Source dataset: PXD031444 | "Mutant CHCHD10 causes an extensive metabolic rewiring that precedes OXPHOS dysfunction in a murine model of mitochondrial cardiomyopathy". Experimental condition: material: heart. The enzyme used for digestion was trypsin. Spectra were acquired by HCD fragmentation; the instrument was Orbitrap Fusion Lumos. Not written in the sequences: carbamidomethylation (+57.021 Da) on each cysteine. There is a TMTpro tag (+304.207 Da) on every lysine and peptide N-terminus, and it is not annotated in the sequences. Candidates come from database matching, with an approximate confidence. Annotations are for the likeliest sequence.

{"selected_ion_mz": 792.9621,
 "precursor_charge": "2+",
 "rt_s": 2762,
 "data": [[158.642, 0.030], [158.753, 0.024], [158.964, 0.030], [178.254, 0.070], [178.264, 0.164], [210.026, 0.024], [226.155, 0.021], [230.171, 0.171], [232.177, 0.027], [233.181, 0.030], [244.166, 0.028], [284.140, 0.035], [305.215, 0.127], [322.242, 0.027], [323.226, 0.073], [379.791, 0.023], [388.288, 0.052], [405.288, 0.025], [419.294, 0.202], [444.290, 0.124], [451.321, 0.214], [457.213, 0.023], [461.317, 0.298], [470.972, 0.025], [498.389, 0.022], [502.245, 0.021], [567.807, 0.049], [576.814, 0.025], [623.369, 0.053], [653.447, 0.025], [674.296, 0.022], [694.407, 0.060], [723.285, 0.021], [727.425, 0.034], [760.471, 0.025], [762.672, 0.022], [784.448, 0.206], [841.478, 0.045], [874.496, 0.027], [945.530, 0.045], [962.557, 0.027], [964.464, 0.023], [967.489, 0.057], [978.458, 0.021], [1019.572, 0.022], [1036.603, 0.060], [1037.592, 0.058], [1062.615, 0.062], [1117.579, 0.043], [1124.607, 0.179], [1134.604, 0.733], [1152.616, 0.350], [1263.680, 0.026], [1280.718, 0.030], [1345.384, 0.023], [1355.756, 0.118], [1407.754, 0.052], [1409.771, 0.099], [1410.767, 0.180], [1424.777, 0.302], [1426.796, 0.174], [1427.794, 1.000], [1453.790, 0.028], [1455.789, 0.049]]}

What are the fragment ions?
451.321	y1
623.369	y3
694.407	y4
841.478	y5
1124.607	y7
461.317	b1
962.557	b5
1019.572	b6
1134.604	b7
567.807	b7^2+
727.425	b3-17
874.496	b4-17
945.530	b5-17
1117.579	b7-17
784.448	precursor-17^2+
502.245	internal PWFA
674.296	internal PWFAGD
305.215	intact tag

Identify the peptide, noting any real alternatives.
* RPWFAGDK | secure, 99%